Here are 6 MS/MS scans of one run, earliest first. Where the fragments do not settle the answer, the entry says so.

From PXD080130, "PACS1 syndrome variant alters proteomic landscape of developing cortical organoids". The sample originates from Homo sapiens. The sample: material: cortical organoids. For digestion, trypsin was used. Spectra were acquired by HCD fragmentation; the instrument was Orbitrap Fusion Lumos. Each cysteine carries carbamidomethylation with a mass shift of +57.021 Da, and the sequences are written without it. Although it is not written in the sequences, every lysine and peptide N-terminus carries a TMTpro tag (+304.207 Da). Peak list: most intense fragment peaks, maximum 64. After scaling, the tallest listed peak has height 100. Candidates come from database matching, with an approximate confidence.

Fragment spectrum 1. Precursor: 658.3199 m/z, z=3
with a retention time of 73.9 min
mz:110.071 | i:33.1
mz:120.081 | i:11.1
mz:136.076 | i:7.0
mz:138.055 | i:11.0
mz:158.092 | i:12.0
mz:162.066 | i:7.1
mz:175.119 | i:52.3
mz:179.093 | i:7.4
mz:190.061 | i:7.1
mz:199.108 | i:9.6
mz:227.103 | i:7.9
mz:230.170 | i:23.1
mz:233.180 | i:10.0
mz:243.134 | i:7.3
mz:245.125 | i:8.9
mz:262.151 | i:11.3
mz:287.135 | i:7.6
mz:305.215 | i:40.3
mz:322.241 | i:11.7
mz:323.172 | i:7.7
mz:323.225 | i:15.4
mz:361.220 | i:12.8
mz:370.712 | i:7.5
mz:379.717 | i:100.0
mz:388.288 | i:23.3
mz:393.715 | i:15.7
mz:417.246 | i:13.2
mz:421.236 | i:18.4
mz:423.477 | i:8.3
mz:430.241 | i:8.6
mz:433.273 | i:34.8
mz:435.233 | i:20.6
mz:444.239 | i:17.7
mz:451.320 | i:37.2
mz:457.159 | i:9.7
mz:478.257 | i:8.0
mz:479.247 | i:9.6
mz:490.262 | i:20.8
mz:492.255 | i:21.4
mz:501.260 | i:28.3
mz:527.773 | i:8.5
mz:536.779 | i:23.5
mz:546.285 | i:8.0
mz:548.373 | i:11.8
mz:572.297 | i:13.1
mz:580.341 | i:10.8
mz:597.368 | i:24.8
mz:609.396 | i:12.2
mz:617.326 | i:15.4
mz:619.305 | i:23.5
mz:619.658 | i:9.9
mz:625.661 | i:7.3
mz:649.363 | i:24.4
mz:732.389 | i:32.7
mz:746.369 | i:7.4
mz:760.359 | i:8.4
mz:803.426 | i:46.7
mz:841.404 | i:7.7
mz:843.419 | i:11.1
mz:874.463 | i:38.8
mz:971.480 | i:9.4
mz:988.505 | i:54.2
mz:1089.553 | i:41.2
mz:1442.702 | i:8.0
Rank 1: QFS(ph)HTNAALEEVSR (99%)
Protein match: Reticulon-3 (RTN3, O95197) | Position in protein: 314-327 | Neutral mass: 1971.938 Da
Interpreted peaks: imm H 110.071, imm F 120.081, y(1)-NH3 158.092, y(1) 175.119, LE internal 243.134, y(2)-NH3 245.125, y(2) 262.151, TNA internal 287.135, intact tag 305.215, y(3) 361.220, b(4)-H3PO4(2+) 393.715, b(1) 433.273, b(5)-H3PO4(2+) 444.239, y(4) 490.262, b(6)-H3PO4(2+) 501.260, b(7)-H3PO4(2+) 536.779, b(8)-H3PO4(2+) 572.297, b(2) 580.341, y(5) 619.305, precursor-H3PO4(3+) 625.661, b(3)-H3PO4 649.363, y(6) 732.389, y(7) 803.426, y(8) 874.463, y(9)-NH3 971.480, y(9) 988.505, y(10) 1089.553, y(13)-H3PO4 1442.702

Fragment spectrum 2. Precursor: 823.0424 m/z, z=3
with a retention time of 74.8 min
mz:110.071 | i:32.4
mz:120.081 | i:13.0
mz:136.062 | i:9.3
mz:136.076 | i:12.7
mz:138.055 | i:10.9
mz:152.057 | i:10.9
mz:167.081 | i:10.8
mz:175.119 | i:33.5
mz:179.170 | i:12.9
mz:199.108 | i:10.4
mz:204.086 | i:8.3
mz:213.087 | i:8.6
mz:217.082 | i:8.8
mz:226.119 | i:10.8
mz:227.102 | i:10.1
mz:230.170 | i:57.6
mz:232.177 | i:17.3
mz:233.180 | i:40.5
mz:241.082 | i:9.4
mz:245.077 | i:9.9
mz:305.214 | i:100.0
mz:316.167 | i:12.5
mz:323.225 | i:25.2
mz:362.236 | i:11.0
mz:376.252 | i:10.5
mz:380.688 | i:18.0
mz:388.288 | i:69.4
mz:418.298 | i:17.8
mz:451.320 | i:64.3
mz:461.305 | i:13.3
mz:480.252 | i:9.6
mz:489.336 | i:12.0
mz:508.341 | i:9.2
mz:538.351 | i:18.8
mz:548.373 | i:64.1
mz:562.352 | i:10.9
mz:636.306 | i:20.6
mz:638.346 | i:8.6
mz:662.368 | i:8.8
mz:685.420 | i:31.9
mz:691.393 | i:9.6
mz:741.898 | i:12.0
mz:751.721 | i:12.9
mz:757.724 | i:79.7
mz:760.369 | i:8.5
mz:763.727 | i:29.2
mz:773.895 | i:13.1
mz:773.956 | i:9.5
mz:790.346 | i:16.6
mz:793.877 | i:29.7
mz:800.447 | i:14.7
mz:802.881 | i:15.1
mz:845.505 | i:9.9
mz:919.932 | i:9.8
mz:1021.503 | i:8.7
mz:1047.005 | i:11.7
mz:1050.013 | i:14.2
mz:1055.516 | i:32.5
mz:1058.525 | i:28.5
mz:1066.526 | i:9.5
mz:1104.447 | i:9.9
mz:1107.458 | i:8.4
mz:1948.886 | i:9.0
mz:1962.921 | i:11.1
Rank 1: GNGS(ph)GGSRENS(ph)TVDFSK (40%) or GNGS(ph)GGSRENST(ph)VDFSK (25%) or GNGSGGS(ph)RENS(ph)TVDFSK (10%) or GNGSGGS(ph)RENST(ph)VDFSK (10%)
Same sequence; the site is what is uncertain.
Protein match: Sodium bicarbonate cotransporter 3 (SLC4A7, Q9Y6M7) | Position in protein: 397-413 | Neutral mass: 2466.105 Da
Interpreted peaks for the leading candidate: imm F 120.081, intact tag 305.214, b(1) 362.236, y(1) 451.320, b(8)-H3PO4(2+) 480.252, y(2) 538.351, y(3) 685.420, y(4) 800.447

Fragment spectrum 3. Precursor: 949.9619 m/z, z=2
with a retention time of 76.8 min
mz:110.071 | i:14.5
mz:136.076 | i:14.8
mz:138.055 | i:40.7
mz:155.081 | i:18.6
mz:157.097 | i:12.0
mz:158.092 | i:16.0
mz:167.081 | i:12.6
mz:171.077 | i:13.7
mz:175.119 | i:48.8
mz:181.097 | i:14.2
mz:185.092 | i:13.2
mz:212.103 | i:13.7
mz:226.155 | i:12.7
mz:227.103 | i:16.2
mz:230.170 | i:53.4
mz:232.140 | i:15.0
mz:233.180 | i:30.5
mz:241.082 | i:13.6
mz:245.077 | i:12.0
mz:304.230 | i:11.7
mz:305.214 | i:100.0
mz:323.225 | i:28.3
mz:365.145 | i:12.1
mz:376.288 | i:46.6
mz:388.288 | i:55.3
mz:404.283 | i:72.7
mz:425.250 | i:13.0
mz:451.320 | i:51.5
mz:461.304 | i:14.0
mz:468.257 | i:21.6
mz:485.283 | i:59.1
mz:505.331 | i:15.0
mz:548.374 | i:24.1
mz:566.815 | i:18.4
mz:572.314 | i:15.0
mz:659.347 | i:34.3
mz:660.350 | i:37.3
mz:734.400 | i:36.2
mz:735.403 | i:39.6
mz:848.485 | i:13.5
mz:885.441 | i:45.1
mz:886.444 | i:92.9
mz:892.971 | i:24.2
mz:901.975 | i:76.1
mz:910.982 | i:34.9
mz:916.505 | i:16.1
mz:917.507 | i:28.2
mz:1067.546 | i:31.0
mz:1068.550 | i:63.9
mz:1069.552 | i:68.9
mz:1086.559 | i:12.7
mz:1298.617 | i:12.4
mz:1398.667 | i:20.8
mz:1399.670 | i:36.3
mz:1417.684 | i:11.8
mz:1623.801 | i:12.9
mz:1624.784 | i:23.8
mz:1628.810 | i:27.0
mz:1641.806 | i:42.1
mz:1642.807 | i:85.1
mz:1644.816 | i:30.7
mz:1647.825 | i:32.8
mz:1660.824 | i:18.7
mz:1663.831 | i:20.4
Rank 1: VTNDIS(ph)PESSPGVGR (99%)
Protein match: Pericentriolar material 1 protein (PCM1, Q15154) | Position in protein: 60-74 | Neutral mass: 1897.909 Da
Interpreted peaks: y(1)-NH3 158.092, y(1) 175.119, y(2) 232.140, intact tag 305.214, a(1) 376.288, b(1) 404.283, y(5)-NH3 468.257, y(5) 485.283, b(2) 505.331, y(6) 572.314, y(7) 659.347, b(4) 734.400, y(9) 885.441, b(6)-H3PO4 916.505, y(11)-H3PO4 1067.546

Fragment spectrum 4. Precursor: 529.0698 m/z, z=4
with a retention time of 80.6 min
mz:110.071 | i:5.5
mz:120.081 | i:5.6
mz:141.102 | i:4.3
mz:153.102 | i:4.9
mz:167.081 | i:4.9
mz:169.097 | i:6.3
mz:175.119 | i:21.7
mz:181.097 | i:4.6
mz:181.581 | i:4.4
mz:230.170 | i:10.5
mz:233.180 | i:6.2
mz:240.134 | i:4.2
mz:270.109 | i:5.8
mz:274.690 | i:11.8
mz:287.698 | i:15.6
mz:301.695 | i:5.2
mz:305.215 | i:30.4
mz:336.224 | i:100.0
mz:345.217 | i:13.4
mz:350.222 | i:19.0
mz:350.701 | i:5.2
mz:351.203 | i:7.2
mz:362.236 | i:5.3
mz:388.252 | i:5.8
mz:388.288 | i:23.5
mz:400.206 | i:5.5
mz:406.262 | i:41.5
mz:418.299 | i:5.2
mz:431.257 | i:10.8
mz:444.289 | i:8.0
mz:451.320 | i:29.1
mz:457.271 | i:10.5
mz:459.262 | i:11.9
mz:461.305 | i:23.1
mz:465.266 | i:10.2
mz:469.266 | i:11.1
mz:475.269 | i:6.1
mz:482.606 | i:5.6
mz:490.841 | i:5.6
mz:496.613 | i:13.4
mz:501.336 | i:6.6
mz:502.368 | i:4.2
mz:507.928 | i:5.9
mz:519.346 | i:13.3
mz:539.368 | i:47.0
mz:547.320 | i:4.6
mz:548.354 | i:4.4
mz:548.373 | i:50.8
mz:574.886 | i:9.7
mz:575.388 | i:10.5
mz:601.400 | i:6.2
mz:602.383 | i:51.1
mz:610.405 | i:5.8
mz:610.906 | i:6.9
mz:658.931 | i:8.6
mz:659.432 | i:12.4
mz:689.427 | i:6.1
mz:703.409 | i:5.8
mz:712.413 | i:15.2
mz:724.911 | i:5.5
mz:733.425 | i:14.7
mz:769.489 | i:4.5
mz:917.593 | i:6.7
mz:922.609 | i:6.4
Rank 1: TIT(ph)PPAAPKPK (99%)
Protein match: PHD finger protein 21A (PHF21A, Q96BD5) | Position in protein: 348-358 | Neutral mass: 2112.250 Da
Interpreted peaks: PAA internal 240.134, y(2)(2+) 274.690, intact tag 305.215, b(1) 406.262, y(1) 451.320, y(3)(2+) 490.841, b(2)-H2O 501.336, b(2) 519.346, y(4)(2+) 539.368, y(2) 548.373, y(5)(2+) 574.886, y(5)(2+) iso1 575.388, APK internal 601.400, b(3)-H3PO4 602.383, y(6)(2+) 610.405, y(6)(2+) iso1 610.906, y(7)(2+) 658.931, y(7)(2+) iso1 659.432, PAAPK internal 769.489

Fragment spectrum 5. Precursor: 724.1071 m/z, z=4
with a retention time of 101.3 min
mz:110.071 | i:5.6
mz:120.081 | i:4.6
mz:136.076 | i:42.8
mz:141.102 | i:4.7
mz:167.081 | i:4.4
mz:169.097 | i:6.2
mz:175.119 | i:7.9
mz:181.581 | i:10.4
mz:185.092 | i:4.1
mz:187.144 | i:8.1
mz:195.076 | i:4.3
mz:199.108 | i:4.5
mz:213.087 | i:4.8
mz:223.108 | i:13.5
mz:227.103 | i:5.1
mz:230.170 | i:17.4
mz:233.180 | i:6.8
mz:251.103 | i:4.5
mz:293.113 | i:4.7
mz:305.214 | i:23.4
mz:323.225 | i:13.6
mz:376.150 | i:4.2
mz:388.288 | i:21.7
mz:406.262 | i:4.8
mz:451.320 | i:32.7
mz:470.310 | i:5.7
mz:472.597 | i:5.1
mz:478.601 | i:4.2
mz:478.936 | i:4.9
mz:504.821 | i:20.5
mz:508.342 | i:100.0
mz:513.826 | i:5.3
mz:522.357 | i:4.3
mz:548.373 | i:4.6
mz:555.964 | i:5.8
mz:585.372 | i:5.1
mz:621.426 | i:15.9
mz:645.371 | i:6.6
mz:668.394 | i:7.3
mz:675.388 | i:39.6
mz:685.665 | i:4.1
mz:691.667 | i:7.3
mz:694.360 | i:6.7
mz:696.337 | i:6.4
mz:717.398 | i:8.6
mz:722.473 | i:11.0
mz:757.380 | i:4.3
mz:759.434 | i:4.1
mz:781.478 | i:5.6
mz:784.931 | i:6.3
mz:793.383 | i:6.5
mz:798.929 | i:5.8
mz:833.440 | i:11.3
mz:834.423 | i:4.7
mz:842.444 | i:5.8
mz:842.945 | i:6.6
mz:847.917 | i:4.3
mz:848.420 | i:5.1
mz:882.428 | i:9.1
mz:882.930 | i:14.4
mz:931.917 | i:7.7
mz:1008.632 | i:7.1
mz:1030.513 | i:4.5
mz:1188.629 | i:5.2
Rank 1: TTKS(ph)PS(ph)DSGYSYETIGK (75%) or TTKS(ph)PSDS(ph)GYSYETIGK (10%) or TTKS(ph)PSDSGY(ph)SYETIGK (5%)
Same sequence; the site is what is uncertain.
Protein match: Microtubule-associated protein 1B (MAP1B, P46821) | Position in protein: 1912-1928 | Neutral mass: 2892.399 Da
Interpreted peaks for the leading candidate: imm Y 136.076, intact tag 305.214, b(1) 406.262, y(1) 451.320, b(3)(2+) 470.310, b(4)-H3PO4(2+) 504.821, y(2) 508.342, y(3) 621.426, b(7)-H3PO4(2+) 694.360, y(4) 722.473, b(10)-H3PO4(2+) 847.917, b(10)-H3PO4(2+) iso1 848.420, b(11)-NH3(2+) 931.917, b(4)-H3PO4 1008.632

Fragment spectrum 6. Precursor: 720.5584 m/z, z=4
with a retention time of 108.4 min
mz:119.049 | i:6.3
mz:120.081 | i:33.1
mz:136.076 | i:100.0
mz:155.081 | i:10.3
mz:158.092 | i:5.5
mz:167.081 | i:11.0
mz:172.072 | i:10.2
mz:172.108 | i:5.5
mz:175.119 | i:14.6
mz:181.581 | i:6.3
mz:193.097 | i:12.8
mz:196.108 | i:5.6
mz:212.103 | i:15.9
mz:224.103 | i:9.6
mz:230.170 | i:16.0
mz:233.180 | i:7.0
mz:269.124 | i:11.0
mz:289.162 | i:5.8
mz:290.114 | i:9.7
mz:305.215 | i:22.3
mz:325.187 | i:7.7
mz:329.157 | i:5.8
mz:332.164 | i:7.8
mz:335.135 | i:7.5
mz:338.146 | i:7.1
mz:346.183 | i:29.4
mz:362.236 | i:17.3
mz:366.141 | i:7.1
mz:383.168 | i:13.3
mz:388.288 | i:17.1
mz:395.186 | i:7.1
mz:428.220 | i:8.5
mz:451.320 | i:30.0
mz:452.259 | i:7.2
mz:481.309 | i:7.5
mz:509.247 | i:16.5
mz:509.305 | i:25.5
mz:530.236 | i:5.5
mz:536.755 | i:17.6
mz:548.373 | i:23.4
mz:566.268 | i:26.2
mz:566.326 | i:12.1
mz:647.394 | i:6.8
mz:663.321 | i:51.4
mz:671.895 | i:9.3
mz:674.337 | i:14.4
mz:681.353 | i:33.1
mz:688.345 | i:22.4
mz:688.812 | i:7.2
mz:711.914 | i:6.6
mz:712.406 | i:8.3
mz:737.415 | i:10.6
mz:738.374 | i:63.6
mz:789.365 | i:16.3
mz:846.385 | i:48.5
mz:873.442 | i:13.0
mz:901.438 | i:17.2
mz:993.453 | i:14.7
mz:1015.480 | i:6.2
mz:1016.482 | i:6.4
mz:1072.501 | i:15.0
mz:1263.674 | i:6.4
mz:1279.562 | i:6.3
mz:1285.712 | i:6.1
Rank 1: GFGDGYNGYGGGPGGGNFGGS(ph)PGYGGGR (99%)
Protein match: Heterogeneous nuclear ribonucleoproteins A2/B1 (HNRNPA2B1, P22626) | Position in protein: 239-266 | Neutral mass: 2878.204 Da
Interpreted peaks: imm F 120.081, imm Y 136.076, GP internal 155.081, y(1)-NH3 158.092, NG internal 172.072, y(1) 175.119, GGP internal 212.103, GGGP internal 269.124, y(3) 289.162, intact tag 305.215, y(4)-NH3 329.157, y(7)(2+) 332.164, GYN internal 335.135, y(4) 346.183, b(1) 362.236, PGGGN internal 383.168, y(9)-H3PO4(2+) 395.186, a(2) 481.309, y(5) 509.247, b(2) 509.305, PGGGNF internal 530.236, y(6) 566.268, b(3) 566.326, y(7) 663.321, b(4) 681.353, b(5) 738.374, y(9)-H3PO4 789.365, y(10)-H3PO4 846.385, a(6) 873.442, b(6) 901.438, y(11)-H3PO4 993.453, b(7) 1015.480, b(7) iso1 1016.482, b(8) 1072.501